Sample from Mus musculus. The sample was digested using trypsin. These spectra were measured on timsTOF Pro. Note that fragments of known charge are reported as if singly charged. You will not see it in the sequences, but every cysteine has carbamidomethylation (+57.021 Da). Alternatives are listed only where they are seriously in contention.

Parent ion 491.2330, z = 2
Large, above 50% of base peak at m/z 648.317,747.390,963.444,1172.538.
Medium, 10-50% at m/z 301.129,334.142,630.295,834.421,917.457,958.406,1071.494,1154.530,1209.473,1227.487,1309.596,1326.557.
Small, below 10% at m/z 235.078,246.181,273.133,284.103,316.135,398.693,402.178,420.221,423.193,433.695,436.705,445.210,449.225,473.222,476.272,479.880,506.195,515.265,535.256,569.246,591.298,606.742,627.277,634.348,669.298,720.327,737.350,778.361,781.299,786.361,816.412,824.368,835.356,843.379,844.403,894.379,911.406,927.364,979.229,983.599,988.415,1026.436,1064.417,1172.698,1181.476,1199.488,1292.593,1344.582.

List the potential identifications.
M[+15.9949]SVGDK[+86.0368]DK
Reliability: probable, 90%
Alternatives: nothing close

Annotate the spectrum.
mz,ion
648.317,y5
747.390,y6
834.421,y7
334.142,b3
476.272,y3
591.298,y4
835.356,b7
816.412,y7-H2O
235.078,b2
720.327,b6
506.195,b5
316.135,b3-H2O